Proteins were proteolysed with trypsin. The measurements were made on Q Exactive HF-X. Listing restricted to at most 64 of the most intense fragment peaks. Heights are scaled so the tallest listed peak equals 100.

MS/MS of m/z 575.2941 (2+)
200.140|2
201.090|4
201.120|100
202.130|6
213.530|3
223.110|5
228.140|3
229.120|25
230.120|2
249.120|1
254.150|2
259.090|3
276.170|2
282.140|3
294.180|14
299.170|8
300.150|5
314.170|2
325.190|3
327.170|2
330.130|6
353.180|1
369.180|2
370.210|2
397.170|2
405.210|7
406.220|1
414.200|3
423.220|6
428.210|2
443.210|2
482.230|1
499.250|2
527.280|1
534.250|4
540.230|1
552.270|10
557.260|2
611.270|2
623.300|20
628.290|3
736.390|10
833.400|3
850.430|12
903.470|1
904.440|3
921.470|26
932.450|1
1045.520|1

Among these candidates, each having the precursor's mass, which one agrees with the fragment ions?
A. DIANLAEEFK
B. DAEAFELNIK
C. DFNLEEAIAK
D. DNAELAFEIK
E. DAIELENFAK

A
Matched b and y ions per candidate: 11 for A, 0 for B, 1 for C, 0 for D and 3 for E.

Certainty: 99%
Peak assignments:
a2 201.120
b2 229.120
internal EE 259.090
y2-H2O 276.170
b3-H2O 282.140
y2 294.180
internal IAN 299.170
b3 300.150
internal LAE 314.170
internal AEE 330.130
internal ANLA 370.210
b4-NH3 397.170
y3-H2O 405.210
b4 414.200
y3 423.220
internal LAEE 443.210
b5 527.280
y4-H2O 534.250
y4 552.270
y5 623.300
y6 736.390
y7-NH3 833.400
y7 850.430
y8-H2O 903.470
y8-NH3 904.440
y8 921.470